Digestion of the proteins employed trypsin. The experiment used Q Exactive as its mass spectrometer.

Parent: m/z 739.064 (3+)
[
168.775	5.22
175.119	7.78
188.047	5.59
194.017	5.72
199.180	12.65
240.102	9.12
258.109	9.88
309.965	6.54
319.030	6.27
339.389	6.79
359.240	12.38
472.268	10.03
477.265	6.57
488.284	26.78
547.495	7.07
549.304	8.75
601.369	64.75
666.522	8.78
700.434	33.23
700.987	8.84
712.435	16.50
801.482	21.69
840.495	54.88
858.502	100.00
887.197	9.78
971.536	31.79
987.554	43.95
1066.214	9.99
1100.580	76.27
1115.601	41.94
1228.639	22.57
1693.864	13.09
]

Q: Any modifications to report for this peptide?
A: Modifications to report: none.

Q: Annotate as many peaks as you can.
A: 175.119 [y1] | 199.180 [a2] | 258.109 [int(EQ)] | 359.240 [y3] | 477.265 [b8-H2O++] | 488.284 [y4] | 549.304 [y10-H2O++] | 601.369 [y5] | 700.434 [y6] | 712.435 [b6] | 801.482 [y7] | 840.495 [b7] | 858.502 [y8] | 971.536 [b8] | 987.554 [y9] | 1100.580 [b9] | 1115.601 [y10] | 1228.639 [b10]

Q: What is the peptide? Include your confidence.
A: LLTRLDQMEQEGTVLEALR (prob. 0.99)

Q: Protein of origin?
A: Transcriptional repressor MprA (emrR, A0A0F6B5M2, Salmonella typhimurium), residues 158 to 176; it is shared, with other genes numbering 2.

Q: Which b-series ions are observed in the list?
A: b6, b7, b8, b9 and b10.

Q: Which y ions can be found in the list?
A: y1, y3, y4, y5, y6, y7, y8, y9 and y10.